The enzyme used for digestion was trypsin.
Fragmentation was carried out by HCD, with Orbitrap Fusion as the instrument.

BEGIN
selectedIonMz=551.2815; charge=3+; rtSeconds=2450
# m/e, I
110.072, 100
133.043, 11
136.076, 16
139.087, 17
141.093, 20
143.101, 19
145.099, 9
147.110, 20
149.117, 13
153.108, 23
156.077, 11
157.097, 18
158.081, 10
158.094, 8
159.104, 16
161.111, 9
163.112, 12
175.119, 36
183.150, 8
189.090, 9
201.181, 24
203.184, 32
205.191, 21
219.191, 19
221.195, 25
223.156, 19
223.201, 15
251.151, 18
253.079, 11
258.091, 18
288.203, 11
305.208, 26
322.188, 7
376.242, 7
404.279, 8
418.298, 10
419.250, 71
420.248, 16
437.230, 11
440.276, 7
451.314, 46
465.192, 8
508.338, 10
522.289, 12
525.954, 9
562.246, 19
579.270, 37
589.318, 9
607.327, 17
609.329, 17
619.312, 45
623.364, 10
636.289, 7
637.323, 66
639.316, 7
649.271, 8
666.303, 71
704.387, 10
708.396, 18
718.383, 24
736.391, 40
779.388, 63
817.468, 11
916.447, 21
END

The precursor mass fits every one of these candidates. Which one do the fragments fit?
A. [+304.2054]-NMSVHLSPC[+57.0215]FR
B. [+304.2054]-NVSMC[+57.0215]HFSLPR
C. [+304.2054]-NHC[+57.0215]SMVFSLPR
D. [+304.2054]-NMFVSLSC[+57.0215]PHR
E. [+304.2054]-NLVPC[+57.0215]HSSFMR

The answer is [+304.2054]-NMSVHLSPC[+57.0215]FR, option A.

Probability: 99%
Peak annotations: 110.072 imm(H), 133.043 imm(C(cam)), 158.094 y1-NH3+, 175.119 y1+, 223.156 internal HL-CO, 251.151 internal HL, 258.091 internal PC[+57.0215], 322.188 y2+, 419.250 b1+, 437.230 b5++, 465.192 y3-NH3+, 562.246 y4-NH3+, 579.270 y4+, 609.329 a3+, 619.312 b3-H2O+, 637.323 b3+, 649.271 y5-NH3+, 666.303 y5+, 718.383 b4-H2O+, 736.391 b4+, 779.388 y6+, 916.447 y7+